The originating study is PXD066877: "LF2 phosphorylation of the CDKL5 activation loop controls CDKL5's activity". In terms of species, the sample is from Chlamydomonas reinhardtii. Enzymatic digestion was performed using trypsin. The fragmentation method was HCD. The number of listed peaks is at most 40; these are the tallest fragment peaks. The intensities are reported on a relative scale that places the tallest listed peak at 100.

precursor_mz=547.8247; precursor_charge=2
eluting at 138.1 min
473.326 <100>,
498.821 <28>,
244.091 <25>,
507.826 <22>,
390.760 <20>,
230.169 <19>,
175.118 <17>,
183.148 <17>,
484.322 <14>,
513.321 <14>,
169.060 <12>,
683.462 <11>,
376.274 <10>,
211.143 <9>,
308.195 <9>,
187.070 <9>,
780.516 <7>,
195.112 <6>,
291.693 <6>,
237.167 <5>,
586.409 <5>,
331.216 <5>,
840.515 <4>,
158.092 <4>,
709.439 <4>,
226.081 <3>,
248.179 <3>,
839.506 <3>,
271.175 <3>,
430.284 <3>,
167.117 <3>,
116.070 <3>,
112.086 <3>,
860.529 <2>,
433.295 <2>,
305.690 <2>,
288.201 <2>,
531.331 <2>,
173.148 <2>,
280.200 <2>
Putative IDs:
1. [Acetyl]-SGGAPPIPK[TMT6plex] (confidence 0.99)
Elemental formula: C47[13C]4H84N11[15N]O14
Precursor error: +1.3 ppm
Share of listed intensity explained: 63%
Bond coverage: 7 of 8
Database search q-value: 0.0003
Source protein: RIB72 protein (CHLRE_02g091700v5, Q8LKK4)
Protein positions: 2-10
Neutral mass: 1093.635 Da
Order taken from the database: S1-G2
Peak identities: 473.326 [y2], 244.091 [b3], 390.760 [y5^2], 230.169 [whole tag], 183.148 [int. PI-CO], 169.060 [b2-H2O], 683.462 [y4], 376.274 [y1], 211.143 [int. PI], 308.195 [int. PPI], 187.070 [b2], 780.516 [y5], 195.112 [int. PP], 586.409 [y3], 226.081 [b3-H2O], 167.117 [int. PP-CO]